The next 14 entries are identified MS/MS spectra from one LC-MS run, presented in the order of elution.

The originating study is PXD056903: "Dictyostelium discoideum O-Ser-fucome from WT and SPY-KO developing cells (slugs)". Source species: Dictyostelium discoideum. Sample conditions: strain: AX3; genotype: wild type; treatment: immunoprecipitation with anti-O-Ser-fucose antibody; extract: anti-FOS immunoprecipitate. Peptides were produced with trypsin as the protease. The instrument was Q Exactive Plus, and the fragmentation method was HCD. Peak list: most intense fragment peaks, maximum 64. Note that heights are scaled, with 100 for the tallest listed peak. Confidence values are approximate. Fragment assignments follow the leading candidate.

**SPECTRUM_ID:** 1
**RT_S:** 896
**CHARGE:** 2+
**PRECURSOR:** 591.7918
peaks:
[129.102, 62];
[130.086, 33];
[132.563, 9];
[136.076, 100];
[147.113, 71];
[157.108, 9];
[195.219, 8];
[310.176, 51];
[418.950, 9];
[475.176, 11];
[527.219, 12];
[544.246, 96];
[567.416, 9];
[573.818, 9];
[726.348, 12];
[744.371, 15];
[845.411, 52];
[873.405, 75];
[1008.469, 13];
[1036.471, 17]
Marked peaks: {"y1-H2O": 129.102, "y1-NH3": 130.086, "imm Y": 136.076, "y1": 147.113, "y2": 310.176, "b5-NH3": 527.219, "b5": 544.246, "b7-H2O": 726.348, "b7": 744.371, "a8": 845.411, "b8": 873.405, "y9-H2O": 1008.469, "b9": 1036.471}
Peptide call: RQSGDISEYK [90%]
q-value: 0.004 | Organism: Dictyostelium discoideum

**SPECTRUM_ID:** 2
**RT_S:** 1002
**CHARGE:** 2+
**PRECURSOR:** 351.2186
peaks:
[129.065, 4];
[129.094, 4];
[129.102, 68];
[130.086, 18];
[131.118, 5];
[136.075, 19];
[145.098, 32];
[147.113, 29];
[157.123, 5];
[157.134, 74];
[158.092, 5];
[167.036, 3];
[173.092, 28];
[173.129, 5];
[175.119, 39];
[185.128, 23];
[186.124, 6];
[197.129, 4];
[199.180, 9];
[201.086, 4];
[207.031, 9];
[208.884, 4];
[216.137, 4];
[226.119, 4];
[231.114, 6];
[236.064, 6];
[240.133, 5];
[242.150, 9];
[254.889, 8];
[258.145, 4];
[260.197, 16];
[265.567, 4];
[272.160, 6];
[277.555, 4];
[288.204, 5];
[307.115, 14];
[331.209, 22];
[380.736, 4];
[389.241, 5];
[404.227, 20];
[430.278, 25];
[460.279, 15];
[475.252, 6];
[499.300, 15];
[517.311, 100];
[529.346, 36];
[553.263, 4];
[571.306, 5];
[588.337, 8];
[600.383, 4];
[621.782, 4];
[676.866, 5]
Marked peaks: {"a2": 145.098, "y1-NH3": 158.092, "b2": 173.092, "y1": 175.119, "b3": 272.160, "y3": 331.209, "y4": 430.278, "y5": 529.346, "y6": 600.383}
Peptide call: TAVVGVR [95%]
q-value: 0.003 | Organism: Dictyostelium discoideum

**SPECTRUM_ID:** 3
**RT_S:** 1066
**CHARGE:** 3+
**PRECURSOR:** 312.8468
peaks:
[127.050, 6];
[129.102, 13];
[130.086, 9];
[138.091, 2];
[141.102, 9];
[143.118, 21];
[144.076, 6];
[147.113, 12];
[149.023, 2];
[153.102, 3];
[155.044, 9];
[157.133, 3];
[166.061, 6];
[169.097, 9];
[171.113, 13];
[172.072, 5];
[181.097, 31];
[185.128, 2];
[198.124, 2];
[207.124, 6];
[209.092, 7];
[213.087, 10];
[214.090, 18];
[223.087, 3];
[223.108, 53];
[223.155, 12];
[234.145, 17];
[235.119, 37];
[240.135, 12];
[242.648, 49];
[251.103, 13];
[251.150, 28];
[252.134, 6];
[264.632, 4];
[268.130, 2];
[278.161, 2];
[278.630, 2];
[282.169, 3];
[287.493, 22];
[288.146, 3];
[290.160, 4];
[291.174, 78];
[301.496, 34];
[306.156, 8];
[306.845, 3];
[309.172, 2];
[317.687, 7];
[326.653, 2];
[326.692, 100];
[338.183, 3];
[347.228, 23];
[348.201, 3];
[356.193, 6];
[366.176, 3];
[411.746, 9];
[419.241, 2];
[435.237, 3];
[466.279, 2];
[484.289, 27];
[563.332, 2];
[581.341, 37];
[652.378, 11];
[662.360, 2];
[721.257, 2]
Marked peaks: {"y1-H2O": 129.102, "y1-NH3": 130.086, "internal AP-CO": 141.102, "internal GL-CO": 143.118, "a2": 144.076, "y1": 147.113, "b2-NH3": 155.044, "internal LA-CO": 157.133, "internal AP": 169.097, "internal GL": 171.113, "b2": 172.072, "internal LA": 185.128, "internal PH-CO": 207.124, "internal HL-CO": 223.155, "y2": 234.145, "internal PH": 235.119, "y4++": 242.648, "internal HL": 251.150, "b3-NH3": 268.130, "y5-H2O++": 282.169, "y5++": 291.174, "internal APH": 306.156, "parent-H2O+++": 306.845, "y6-H2O++": 317.687, "y6++": 326.692, "b4-H2O": 338.183, "y3": 347.228, "internal PHL": 348.201, "b4": 356.193, "y8++": 411.746, "internal LAPH": 419.241, "b5-H2O": 435.237, "y4-H2O": 466.279, "y4": 484.289, "y5-H2O": 563.332, "y5": 581.341, "y6": 652.378}
Peptide call: NGLAPHLSK [99%]
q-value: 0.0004 | Organism: Dictyostelium discoideum

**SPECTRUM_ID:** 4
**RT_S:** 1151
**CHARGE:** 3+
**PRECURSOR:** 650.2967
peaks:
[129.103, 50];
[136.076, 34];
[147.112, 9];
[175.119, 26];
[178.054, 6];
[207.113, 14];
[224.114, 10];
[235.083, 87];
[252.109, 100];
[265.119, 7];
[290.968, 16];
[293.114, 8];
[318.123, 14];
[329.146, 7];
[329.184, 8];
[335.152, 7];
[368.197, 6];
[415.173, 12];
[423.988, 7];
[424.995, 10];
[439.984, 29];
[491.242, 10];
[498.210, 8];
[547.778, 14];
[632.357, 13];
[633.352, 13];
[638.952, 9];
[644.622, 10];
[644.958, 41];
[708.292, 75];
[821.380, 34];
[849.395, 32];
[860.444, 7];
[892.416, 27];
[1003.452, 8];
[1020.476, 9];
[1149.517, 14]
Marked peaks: {"imm Y": 136.076, "y1": 175.119, "a2": 224.114, "b2-NH3": 235.083, "b2": 252.109, "internal YE-CO": 265.119, "internal YE": 293.114, "y2-NH3": 318.123, "internal EQA": 329.146, "y2": 335.152, "b3": 415.173, "y4": 491.242, "parent-NH3+++": 644.622, "y6": 708.292, "y7": 821.380, "y15++": 849.395, "y8": 892.416, "y9-NH3": 1003.452, "y9": 1020.476, "y10": 1149.517}
Peptide call: NHYEAGKEQALGC[+57.0215]GVC[+57.0215]R [99%]
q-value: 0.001 | Organism: Dictyostelium discoideum

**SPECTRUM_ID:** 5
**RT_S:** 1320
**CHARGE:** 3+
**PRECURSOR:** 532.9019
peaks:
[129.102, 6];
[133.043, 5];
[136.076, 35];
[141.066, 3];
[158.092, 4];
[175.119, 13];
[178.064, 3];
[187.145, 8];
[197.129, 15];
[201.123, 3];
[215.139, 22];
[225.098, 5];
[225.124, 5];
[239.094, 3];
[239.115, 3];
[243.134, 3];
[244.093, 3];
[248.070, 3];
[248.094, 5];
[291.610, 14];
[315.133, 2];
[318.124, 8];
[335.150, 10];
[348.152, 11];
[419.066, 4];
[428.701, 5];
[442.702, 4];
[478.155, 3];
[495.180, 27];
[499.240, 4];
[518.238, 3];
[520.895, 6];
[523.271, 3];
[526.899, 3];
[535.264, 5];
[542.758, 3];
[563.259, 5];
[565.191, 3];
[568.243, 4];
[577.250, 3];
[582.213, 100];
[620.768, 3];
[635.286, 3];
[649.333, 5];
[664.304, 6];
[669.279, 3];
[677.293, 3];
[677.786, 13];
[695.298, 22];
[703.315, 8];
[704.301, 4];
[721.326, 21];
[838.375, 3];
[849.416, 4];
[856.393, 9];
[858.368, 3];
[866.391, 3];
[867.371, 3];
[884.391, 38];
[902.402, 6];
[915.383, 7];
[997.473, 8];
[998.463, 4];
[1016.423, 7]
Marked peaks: {"imm C(cam)": 133.043, "imm Y": 136.076, "y1-NH3": 158.092, "y1": 175.119, "internal LS": 201.123, "a2": 215.139, "internal SH": 225.098, "b2-H2O": 225.124, "internal HT": 239.115, "b2": 243.134, "internal SC[+57.0215]": 248.070, "y3++": 248.094, "y4++": 291.610, "y2-NH3": 318.124, "y2": 335.150, "y5++": 348.152, "b8-H2O++": 442.702, "y3-NH3": 478.155, "y3": 495.180, "b9-H2O++": 499.240, "parent-H2O+++": 526.899, "b10-H2O++": 542.758, "b5-H2O": 563.259, "y4-NH3": 565.191, "y9-H2O++": 568.243, "y9++": 577.250, "y4": 582.213, "y10++": 620.768, "b6-H2O": 664.304, "y11-NH3++": 669.279, "y5-H2O": 677.293, "y11++": 677.786, "y5": 695.298, "b7-H2O": 721.326, "y6": 858.368, "b8-H2O": 884.391, "b8": 902.402, "y7": 915.383, "b9-H2O": 997.473, "b9-NH3": 998.463, "y8": 1016.423}
Peptide call: ELNSHTGYLSC[+57.0215]C[+57.0215]R [99%]
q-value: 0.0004 | Organism: Dictyostelium discoideum

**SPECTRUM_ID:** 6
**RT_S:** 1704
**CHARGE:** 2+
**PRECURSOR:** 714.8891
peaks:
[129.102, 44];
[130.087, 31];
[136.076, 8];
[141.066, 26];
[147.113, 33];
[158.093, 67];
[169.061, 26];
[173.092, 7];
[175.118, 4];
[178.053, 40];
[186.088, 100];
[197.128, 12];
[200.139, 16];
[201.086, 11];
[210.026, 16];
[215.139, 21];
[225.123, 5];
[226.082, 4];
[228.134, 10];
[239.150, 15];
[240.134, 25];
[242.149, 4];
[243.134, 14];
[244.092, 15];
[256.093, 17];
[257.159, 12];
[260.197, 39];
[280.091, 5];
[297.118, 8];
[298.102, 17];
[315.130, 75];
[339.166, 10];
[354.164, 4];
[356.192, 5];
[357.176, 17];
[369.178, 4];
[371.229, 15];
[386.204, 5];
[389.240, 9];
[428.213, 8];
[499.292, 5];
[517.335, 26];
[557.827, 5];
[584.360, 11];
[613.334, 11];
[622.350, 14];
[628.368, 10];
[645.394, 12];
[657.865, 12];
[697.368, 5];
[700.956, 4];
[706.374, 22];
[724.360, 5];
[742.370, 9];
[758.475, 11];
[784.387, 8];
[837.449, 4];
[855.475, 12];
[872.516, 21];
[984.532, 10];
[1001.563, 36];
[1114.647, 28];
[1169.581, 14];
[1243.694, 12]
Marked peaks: {"y1-H2O": 129.102, "y1-NH3": 130.087, "y1": 147.113, "a2": 158.093, "b2-NH3": 169.061, "internal AE-CO": 173.092, "b2": 186.088, "internal NI-CO": 200.139, "internal AE": 201.086, "internal EL-CO": 215.139, "internal EL-H2O": 225.123, "internal EN-H2O": 226.082, "internal NI": 228.134, "internal IQ": 242.149, "internal EL": 243.134, "internal EN": 244.092, "internal QK": 257.159, "y2": 260.197, "b3-H2O": 297.118, "b3-NH3": 298.102, "b3": 315.130, "internal LEN-H2O": 339.166, "internal NIQ": 356.192, "internal LEN": 357.176, "y3-H2O": 371.229, "internal QKE": 386.204, "y3": 389.240, "b4": 428.213, "internal IQKE": 499.292, "y4": 517.335, "y9++": 557.827, "y10++": 622.350, "y5-NH3": 628.368, "y5": 645.394, "y11++": 657.865, "parent-NH3++": 706.374, "y6": 758.475, "b7": 784.387, "y7": 872.516, "y8-NH3": 984.532, "y8": 1001.563, "y9": 1114.647, "b10": 1169.581, "y10": 1243.694}
Peptide call: NAELENIQKEIK [99%]
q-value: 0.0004 | Organism: Dictyostelium discoideum

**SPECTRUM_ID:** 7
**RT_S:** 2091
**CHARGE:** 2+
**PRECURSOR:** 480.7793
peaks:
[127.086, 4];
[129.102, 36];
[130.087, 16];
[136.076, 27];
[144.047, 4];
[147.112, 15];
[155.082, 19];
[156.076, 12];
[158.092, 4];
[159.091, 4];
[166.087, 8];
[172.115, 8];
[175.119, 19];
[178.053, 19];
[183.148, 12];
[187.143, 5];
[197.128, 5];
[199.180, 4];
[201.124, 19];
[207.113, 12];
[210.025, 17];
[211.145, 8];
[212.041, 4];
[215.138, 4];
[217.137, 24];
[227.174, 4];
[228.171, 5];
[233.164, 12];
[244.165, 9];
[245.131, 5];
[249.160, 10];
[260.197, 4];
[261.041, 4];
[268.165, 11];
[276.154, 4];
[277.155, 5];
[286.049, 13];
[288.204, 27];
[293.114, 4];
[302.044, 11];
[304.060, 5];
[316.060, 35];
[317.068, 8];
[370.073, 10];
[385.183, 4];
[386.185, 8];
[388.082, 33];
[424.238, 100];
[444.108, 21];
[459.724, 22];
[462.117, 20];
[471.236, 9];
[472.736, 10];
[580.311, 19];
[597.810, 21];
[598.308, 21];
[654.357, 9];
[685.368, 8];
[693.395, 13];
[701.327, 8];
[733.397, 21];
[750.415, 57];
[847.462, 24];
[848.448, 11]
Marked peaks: {"imm Y": 136.076, "y1-NH3": 158.092, "y1": 175.119, "a2": 183.148, "b2": 211.145, "b3": 268.165, "y2": 288.204, "y7++": 424.238, "y4": 580.311, "y5": 693.395, "y6": 750.415, "y7": 847.462}
Peptide call: IPGLYEIR [99%]
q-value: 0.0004 | Organism: Dictyostelium discoideum

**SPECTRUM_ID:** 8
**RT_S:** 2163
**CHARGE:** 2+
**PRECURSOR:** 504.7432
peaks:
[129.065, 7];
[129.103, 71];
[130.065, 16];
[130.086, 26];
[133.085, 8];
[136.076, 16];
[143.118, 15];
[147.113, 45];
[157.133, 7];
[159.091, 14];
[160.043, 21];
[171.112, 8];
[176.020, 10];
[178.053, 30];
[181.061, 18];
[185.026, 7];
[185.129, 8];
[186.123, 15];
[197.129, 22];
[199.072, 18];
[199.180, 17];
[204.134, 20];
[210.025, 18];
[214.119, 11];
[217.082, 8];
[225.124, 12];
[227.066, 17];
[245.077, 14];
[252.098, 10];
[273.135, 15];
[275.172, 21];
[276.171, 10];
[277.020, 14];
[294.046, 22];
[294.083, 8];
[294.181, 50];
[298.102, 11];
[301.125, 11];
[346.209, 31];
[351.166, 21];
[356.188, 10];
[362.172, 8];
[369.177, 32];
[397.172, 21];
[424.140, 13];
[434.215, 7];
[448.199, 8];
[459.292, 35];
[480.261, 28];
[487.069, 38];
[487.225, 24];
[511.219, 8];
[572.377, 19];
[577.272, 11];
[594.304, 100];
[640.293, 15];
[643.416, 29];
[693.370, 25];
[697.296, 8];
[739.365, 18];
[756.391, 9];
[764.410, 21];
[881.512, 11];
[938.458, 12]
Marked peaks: {"y1-H2O": 129.103, "y1-NH3": 130.086, "y1": 147.113, "imm W": 159.091, "a2": 217.082, "b2-H2O": 227.066, "b2": 245.077, "y2-H2O": 276.171, "y2": 294.181, "b3-H2O": 298.102, "b4-H2O": 397.172, "internal NWF": 448.199, "y3": 480.261, "b5-H2O": 511.219, "y4-NH3": 577.272, "y4": 594.304, "y5": 693.370, "b6-H2O": 697.296, "y6": 764.410}
Peptide call: EDAVNWFK [99%]
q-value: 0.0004 | Organism: Dictyostelium discoideum

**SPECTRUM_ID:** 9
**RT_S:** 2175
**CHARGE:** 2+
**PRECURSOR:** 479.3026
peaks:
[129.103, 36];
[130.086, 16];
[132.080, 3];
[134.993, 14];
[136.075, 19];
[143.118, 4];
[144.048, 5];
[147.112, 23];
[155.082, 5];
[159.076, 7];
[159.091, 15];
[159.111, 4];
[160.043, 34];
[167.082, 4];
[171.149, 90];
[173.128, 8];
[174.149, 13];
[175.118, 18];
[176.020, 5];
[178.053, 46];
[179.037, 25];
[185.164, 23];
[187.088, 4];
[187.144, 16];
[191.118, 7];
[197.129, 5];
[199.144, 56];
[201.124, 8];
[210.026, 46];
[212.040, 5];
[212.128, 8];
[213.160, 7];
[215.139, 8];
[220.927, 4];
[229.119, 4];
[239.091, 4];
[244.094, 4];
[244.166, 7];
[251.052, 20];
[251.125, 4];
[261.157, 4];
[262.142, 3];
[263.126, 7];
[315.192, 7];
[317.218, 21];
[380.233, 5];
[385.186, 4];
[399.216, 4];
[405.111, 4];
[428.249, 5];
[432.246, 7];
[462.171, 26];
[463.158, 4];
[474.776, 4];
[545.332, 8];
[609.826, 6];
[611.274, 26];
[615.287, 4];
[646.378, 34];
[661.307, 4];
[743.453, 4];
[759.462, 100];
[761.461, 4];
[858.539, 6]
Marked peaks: {"y1-H2O": 129.103, "y1-NH3": 130.086, "y1": 147.112, "a2": 171.149, "b2": 199.144, "y3": 317.218, "y7++": 380.233, "y4": 432.246, "y5": 545.332, "y6": 646.378, "y7": 759.462, "y8": 858.539}
Peptide call: VVITIDGIK [99%]
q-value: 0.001 | Organism: Dictyostelium discoideum

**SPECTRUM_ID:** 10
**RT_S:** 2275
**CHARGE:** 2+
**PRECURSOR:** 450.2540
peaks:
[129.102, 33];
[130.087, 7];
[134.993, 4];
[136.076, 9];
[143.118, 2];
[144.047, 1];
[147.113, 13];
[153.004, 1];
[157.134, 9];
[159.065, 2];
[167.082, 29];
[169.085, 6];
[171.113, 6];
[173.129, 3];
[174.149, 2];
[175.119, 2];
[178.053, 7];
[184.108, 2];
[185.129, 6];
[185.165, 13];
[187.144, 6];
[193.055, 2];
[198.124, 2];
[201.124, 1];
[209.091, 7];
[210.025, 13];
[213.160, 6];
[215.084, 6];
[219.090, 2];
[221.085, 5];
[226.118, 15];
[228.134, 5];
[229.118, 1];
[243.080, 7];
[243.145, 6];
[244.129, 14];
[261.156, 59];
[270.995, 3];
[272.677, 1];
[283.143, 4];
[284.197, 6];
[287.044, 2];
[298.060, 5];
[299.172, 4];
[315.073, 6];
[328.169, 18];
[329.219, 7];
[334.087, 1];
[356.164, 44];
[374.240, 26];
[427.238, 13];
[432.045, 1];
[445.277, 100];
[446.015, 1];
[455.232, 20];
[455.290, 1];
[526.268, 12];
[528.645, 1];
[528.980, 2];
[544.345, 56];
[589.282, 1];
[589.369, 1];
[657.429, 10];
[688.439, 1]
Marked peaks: {"y1-H2O": 129.102, "y1-NH3": 130.087, "internal VA-CO": 143.118, "y1": 147.113, "internal AI-CO": 157.134, "internal VA": 171.113, "internal AI": 185.129, "internal IV-CO": 185.165, "internal IV": 213.160, "a2": 215.084, "internal IN": 228.134, "b2": 243.080, "y2-H2O": 243.145, "y2-NH3": 244.129, "y2": 261.156, "y5++": 272.677, "internal IVA": 284.197, "internal AIN": 299.172, "a3": 328.169, "y6++": 329.219, "b3": 356.164, "y3": 374.240, "a4": 427.238, "y4": 445.277, "b4": 455.232, "b5": 526.268, "y5": 544.345, "y6": 657.429}
Peptide call: [-17.0265]-QMIVAINK [99%]
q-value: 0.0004

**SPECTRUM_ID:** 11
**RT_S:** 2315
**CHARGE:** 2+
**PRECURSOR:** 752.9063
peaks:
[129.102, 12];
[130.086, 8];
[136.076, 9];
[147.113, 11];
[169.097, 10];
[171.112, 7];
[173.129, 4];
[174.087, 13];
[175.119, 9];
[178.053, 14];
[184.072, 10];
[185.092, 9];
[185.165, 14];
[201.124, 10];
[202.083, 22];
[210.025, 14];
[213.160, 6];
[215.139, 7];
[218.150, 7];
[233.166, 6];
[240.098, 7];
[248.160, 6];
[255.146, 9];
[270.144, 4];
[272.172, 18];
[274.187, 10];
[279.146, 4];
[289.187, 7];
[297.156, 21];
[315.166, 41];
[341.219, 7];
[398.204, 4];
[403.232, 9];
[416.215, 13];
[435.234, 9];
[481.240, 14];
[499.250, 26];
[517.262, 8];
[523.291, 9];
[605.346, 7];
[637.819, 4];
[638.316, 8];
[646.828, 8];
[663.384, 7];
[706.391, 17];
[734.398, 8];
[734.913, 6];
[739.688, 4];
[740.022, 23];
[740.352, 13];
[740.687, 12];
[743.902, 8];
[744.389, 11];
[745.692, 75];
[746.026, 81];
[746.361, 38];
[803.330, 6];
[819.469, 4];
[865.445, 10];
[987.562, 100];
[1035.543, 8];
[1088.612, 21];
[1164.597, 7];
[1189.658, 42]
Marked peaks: {"y1-H2O": 129.102, "y1-NH3": 130.086, "y1": 147.113, "a2": 185.165, "b2": 213.160, "y2": 248.160, "b3": 341.219, "y4": 523.291, "y11-H2O++": 637.819, "y5": 638.316, "y11++": 646.828, "parent-H2O++": 743.902, "parent-NH3++": 744.389, "y7": 865.445, "y9": 1035.543, "y10": 1164.597}
Peptide call: VIQEGLLNDFQTK [90%]
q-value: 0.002 | Organism: Dictyostelium discoideum
Likely co-fragmented peptide: NSITTPAITGLYPR, charge 2, m/z 752.41; its peaks: y1 175.119, b2 202.083, y2 272.172, b3 315.166, b4 416.215, y3 435.234, b5 517.262, y5 605.346, y6 706.391, y7 819.469, y9 987.562, y10 1088.612, y11 1189.658

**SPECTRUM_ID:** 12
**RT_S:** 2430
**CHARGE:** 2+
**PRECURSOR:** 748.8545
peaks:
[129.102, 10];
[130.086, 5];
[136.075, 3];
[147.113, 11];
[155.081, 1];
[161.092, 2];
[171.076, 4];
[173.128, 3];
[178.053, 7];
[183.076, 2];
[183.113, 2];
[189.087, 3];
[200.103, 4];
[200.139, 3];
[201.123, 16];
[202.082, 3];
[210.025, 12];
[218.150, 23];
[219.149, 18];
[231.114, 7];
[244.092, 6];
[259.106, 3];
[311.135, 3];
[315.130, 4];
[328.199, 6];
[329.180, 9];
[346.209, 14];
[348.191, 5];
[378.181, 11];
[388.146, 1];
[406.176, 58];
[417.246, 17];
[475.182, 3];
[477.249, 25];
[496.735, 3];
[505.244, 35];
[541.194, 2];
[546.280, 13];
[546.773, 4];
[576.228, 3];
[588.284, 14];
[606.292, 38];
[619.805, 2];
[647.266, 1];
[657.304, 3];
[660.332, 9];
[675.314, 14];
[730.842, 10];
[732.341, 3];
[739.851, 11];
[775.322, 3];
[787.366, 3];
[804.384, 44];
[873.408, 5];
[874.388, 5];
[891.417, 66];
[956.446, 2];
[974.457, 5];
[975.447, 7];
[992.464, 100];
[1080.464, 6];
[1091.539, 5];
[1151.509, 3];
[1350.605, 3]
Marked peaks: {"y1-H2O": 129.102, "y1-NH3": 130.086, "y1": 147.113, "internal TS-CO": 161.092, "internal TS-H2O": 171.076, "internal TS": 189.087, "internal AQ": 200.103, "y2-H2O": 200.139, "y2-NH3": 201.123, "internal SN": 202.082, "y2": 218.150, "a2": 231.114, "internal NE": 244.092, "b2": 259.106, "internal NEA": 315.130, "y3-H2O": 328.199, "y3-NH3": 329.180, "y3": 346.209, "internal FVT": 348.191, "a3": 378.181, "internal GSNE": 388.146, "b3": 406.176, "y4": 417.246, "a4": 477.249, "y10++": 496.735, "b4": 505.244, "b5-H2O": 588.284, "b5": 606.292, "y12++": 619.805, "y6": 660.332, "b6-H2O": 675.314, "b7-H2O": 732.341, "parent-H2O++": 739.851, "y8-NH3": 787.366, "y8": 804.384, "y9-H2O": 873.408, "y9-NH3": 874.388, "y9": 891.417, "y10-H2O": 974.457, "y10-NH3": 975.447, "y10": 992.464, "b10": 1080.464, "y11": 1091.539, "b11": 1151.509, "b13": 1350.605}
Peptide call: [-17.0265]-QFFVTSGSNEAQAK [99%]
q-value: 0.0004 | Organism: Dictyostelium discoideum

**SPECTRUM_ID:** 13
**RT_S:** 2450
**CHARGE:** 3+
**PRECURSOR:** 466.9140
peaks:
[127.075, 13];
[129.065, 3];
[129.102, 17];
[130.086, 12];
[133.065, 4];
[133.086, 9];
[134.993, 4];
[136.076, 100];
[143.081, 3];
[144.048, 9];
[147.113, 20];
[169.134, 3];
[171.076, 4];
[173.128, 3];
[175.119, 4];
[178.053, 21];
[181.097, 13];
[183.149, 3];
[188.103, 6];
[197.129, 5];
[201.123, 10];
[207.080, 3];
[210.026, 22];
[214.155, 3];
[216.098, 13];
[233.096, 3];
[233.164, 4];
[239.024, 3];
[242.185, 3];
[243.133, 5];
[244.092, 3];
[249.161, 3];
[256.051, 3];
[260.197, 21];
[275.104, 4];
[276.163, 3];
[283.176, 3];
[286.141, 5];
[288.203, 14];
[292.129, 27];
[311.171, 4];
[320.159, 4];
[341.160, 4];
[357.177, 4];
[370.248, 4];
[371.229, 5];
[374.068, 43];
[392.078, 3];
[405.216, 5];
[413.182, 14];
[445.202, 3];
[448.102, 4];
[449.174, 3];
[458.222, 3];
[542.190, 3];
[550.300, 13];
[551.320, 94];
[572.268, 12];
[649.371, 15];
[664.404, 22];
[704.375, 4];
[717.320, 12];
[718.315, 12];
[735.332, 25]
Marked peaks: {"y1-H2O": 129.102, "y1-NH3": 130.086, "imm Y": 136.076, "y1": 147.113, "a2": 188.103, "b2": 216.098, "y2-H2O": 242.185, "internal LE": 243.133, "internal EN": 244.092, "y2": 260.197, "y4++": 276.163, "internal YQ": 292.129, "b3-H2O": 311.171, "internal LEN": 357.177, "y3-NH3": 371.229, "internal IYQ": 405.216, "b4": 458.222, "y4": 551.320, "b5": 572.268, "y5": 664.404, "b6-H2O": 717.320, "b6": 735.332}
Peptide call: NTLENYIYQIK [99%]
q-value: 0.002 | Organism: Dictyostelium discoideum

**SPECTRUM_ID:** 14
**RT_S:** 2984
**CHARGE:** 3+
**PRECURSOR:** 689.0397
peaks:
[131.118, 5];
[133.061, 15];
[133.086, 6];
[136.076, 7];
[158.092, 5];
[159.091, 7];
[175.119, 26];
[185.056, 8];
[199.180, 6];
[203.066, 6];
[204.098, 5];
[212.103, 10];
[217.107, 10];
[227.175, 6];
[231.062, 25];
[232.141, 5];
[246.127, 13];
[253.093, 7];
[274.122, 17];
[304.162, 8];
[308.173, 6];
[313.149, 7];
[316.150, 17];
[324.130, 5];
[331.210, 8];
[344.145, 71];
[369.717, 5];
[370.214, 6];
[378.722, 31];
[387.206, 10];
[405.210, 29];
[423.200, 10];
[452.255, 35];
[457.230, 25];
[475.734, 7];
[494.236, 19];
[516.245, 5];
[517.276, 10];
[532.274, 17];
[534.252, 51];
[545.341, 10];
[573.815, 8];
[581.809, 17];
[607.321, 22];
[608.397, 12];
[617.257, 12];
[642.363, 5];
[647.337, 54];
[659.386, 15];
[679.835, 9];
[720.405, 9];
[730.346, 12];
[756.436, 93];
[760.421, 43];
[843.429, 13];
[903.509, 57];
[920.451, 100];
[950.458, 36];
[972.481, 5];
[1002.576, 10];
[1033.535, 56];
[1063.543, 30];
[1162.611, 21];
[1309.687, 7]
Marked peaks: {"y1-NH3": 158.092, "y1": 175.119, "internal IL-CO": 199.180, "internal DD-CO": 203.066, "b4++": 212.103, "internal IL": 227.175, "internal DD": 231.062, "y2": 232.141, "internal HD": 253.093, "b6++": 304.162, "b3": 308.173, "internal PNT": 313.149, "internal HDA": 324.130, "y3": 331.210, "internal LDD": 344.145, "y7-H2O++": 369.717, "y7++": 378.722, "b4": 423.200, "y8++": 452.255, "internal ILDD": 457.230, "b9++": 475.734, "b5": 494.236, "b10++": 532.274, "y5": 545.341, "b11++": 581.809, "b6": 607.321, "y6-NH3": 642.363, "y6": 659.386, "b7": 720.405, "y7": 756.436, "y8": 903.509, "b9": 950.458, "y9": 1002.576, "b10": 1063.543, "b11": 1162.611, "b12": 1309.687}
Peptide call: AVHDAILDDLVFPNTIVGR [99%]
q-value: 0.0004 | Organism: Dictyostelium discoideum